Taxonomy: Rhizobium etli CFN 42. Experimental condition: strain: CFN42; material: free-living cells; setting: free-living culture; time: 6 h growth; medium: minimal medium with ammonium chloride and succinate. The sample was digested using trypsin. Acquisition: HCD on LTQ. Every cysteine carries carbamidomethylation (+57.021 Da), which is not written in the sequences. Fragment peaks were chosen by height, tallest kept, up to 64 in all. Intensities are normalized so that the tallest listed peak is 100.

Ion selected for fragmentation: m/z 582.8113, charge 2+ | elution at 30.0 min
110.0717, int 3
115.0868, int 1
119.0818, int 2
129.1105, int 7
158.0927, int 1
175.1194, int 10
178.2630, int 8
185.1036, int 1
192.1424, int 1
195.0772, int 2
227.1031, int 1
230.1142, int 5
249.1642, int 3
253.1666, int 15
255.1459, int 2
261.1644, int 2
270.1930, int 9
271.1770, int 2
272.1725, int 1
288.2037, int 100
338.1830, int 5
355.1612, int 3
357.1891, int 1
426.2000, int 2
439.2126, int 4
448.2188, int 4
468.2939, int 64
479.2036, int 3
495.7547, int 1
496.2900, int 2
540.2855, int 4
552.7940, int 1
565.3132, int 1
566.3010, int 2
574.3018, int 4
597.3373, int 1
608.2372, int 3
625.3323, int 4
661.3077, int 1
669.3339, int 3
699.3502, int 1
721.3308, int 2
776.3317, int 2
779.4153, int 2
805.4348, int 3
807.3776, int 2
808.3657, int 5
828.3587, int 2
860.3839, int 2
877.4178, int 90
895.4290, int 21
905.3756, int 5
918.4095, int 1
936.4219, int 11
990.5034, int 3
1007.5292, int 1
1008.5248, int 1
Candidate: IRPEEHDIR (99%)
Mods: none | Elemental formula: C49H81N17O16 | Theoretical neutral mass: 1163.6047 Da | Protein match: DNA ligase (ligA, Q2K6D3) | Position in protein: 386-394 | Protein's organism: Rhizobium etli | Observed mass: 1163.608 Da
Labelled peaks:
y2 288.2037
b7 877.4178
a4 468.2939
y7 895.4290
b2-NH3 253.1666
y1 175.1194
b2 270.1930
y7++ 448.2188
b7++ 439.2126
precursor-NH3++ 574.3018
b5 625.3323
y4 540.2855
b8 990.5034
H immonium 110.0717
y5 669.3339
y2-NH3 271.1770
b7-NH3 860.3839
b4 496.2900
internal PE 227.1031
y1-NH3 158.0927
a5 597.3373
b8++ 495.7547